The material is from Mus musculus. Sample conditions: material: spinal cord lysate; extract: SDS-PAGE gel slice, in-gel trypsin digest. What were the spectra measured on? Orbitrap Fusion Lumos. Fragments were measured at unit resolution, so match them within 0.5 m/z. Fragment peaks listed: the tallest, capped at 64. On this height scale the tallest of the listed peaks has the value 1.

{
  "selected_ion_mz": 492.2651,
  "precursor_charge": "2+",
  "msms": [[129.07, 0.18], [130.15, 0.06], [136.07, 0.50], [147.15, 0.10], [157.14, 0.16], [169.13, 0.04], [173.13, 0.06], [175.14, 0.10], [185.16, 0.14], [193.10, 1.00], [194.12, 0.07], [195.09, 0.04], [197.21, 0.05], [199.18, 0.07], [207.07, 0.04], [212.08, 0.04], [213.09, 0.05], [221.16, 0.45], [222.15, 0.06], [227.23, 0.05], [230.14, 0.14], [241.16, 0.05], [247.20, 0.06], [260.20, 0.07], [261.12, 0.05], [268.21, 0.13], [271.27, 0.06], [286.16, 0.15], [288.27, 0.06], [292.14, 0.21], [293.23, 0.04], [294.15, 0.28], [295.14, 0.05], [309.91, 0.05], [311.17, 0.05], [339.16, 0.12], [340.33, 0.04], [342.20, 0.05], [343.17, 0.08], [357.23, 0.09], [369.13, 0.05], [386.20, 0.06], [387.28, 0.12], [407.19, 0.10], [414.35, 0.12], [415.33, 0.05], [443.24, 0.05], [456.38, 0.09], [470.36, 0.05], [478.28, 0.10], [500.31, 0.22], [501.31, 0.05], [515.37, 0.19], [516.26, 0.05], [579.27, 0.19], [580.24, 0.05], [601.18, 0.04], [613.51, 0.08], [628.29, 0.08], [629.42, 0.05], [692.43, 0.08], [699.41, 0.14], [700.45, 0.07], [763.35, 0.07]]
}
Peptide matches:
* GYALTAIM[Oxidation]K (0.70)
* GYAITALM[Oxidation]K (0.30)
These differ only by I and L, which have the same mass.
Observed mass: 982.516 Da
Peaks accounted for, assuming the first: 147.15 -> y(1) +K, 294.15 -> y(2) +M[Oxidation], 407.19 -> y(3) +I, 478.28 -> y(4) +A, 579.27 -> y(5) +T, 692.43 -> y(6) +L, 763.35 -> y(7) +A, 221.16 -> b(2) +GY, 292.14 -> b(3) +A, 129.07 -> y(1)-H2O, 387.28 -> b(4)-H2O, 193.10 -> a(2), 136.07 -> immonium Y, 580.24 -> y(5) isotope